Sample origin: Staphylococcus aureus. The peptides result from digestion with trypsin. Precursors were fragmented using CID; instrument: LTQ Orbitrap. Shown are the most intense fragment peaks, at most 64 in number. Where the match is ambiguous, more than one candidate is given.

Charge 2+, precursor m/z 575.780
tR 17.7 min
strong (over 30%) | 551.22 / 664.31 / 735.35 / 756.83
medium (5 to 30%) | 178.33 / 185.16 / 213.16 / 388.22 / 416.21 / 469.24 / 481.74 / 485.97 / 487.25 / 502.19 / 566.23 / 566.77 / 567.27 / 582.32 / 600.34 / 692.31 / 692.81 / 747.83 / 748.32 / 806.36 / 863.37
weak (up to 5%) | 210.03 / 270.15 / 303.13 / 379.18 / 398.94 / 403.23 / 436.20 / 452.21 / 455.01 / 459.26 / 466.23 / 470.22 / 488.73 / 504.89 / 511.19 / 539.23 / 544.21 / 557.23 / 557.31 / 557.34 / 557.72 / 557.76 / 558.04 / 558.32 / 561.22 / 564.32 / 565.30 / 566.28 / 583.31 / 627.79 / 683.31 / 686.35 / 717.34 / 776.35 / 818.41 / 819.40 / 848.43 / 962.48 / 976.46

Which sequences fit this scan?
STNIAIN[Deamidated]GM[Oxidation]GR - almost certain

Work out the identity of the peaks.
379.18 (y3) | 436.20 (y4) | 551.22 (y5) | 664.31 (y6) | 735.35 (y7) | 848.43 (y8) | 962.48 (y9) | 481.74 (y9^2+) | 303.13 (b3) | 416.21 (b4) | 487.25 (b5) | 600.34 (b6) | 469.24 (b5-18) | 470.22 (b5-17) | 582.32 (b6-18) | 583.31 (b6-17) | 388.22 (a4) | 459.26 (a5) | 566.77 (p-18^2+) | 567.27 (p-17^2+)

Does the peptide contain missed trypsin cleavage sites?
None.

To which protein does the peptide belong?
Glyceraldehyde-3-phosphate dehydrogenase 2 (gapA2, P64180), residues 2 to 12.

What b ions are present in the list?
b3, b4, b5 and b6.